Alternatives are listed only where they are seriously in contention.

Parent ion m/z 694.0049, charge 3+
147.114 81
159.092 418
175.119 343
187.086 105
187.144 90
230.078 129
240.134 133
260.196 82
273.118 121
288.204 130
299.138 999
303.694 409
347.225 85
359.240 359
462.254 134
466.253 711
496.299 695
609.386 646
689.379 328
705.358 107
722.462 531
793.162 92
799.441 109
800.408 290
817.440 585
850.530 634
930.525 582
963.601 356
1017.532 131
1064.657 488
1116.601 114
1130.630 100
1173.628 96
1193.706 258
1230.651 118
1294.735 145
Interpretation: YYDNDDTETLQILHAIR
Match probability: 0.99
Mods: none
Molecular formula: C91H138N24O32
Theoretical neutral mass: 2078.9909 Da
Mass error: +0.9 ppm
Backbone bonds with an ion: 11 of 16
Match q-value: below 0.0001
Organism: Streptococcus mutans
Residues the ladder does not order: Y1-D6
Peaks accounted for:
147.114 81 unknown
159.092 418 unknown
175.119 343 y1
187.086 105 unknown
187.144 90 unknown
230.078 129 int DN
240.134 133 unknown
260.196 82 unknown
273.118 121 unknown
288.204 130 y2
299.138 999 a2
303.694 409 unknown
347.225 85 unknown
359.240 359 y3
462.254 134 unknown
466.253 711 unknown
496.299 695 y4
609.386 646 y5
689.379 328 unknown
705.358 107 unknown
722.462 531 y6
793.162 92 unknown
799.441 109 unknown
800.408 290 unknown
817.440 585 unknown
850.530 634 y7
930.525 582 unknown
963.601 356 y8
1017.532 131 unknown
1064.657 488 y9
1116.601 114 unknown
1130.630 100 unknown
1173.628 96 unknown
1193.706 258 y10
1230.651 118 unknown
1294.735 145 y11

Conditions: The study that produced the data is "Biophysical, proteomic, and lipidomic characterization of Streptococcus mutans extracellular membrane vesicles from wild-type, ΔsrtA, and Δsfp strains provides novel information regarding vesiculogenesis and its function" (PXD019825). In terms of species, the sample is from Streptococcus mutans serotype C. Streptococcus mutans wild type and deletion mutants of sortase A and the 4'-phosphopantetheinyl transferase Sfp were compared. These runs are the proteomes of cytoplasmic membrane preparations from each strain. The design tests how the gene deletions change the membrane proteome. Sample details: material: cytoplasmic membrane; medium: Terleckyj defined medium; genotype: sfp deletion. Peptides were produced with trypsin as the protease. Measured on Q Exactive HF.